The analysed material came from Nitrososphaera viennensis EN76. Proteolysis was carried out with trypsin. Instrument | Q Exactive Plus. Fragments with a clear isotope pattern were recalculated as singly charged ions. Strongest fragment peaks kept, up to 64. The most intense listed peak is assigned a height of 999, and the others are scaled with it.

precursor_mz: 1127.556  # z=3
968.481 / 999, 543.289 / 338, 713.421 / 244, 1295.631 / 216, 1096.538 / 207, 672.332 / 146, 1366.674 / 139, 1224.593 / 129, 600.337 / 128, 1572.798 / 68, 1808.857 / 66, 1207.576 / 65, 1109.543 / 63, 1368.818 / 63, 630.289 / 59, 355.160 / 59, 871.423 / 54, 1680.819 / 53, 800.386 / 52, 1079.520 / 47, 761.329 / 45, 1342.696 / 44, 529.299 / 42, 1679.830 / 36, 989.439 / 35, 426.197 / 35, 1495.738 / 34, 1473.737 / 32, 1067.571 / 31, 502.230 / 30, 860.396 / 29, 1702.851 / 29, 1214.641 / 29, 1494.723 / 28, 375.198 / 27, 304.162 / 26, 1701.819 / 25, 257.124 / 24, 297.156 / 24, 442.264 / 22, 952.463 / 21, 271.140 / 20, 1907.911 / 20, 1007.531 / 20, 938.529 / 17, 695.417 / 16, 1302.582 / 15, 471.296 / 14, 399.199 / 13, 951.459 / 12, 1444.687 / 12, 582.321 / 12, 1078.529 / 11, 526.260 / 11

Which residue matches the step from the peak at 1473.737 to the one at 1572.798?
Subtraction gives 99.061, which matches the residue mass of valine (V) (99.068).

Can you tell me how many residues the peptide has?
The peptide has 32 residues.

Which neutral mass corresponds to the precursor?
Multiplying (m/z − 1.00728) by 3 gives a neutral mass of 3379.646 Da.

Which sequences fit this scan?
- IASKAELPQEFQMVEGGAQAAQQPAQEPAAER: very strong, 99%

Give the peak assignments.
257.124 int(QQ); 271.140 int(AQA); 297.156 int(QPA); 304.162 y2; 355.160 int(PQE); 375.198 y3; 399.199 int(QAAQ); 426.197 int(PAQE); 442.264 int(KAEL); 471.296 b5; 502.230 int(PQEF); 526.260 y5-NH3; 543.289 y5; 582.321 b6-H2O; 600.337 b6; 630.289 int(PQEFQ); 672.332 y6; 695.417 b7-H2O; 713.421 b7; 761.329 int(PQEFQM); 800.386 y7; 871.423 y8; 938.529 b9; 951.459 y9-NH3; 968.481 y9; 1067.571 b10; 1078.529 y10-H2O; 1079.520 y10-NH3; 1096.538 y10; 1207.576 y11-NH3; 1214.641 b11; 1224.593 y11; 1295.631 y12; 1342.696 b12; 1366.674 y13; 1473.737 b13; 1494.723 y14; 1495.738 y14 13C; 1572.798 b14; 1679.830 y17; 1680.819 y17 13C; 1701.819 b15; 1808.857 y18; 1907.911 y19

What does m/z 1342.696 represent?
m/z 1342.696 is due to b12, that is, the first 12 residues (IASKAELPQEFQ), charge 1+.

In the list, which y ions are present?
y2, y3, y5, y6, y7, y8, y9, y10, y11, y12, y13, y14, y17, y18 and y19.

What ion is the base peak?
The ion y9 accounts for m/z 968.481: the last 9 residues (PAQEPAAER), charge 1+.

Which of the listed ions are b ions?
b5, b6, b7, b9, b10, b11, b12, b13, b14 and b15.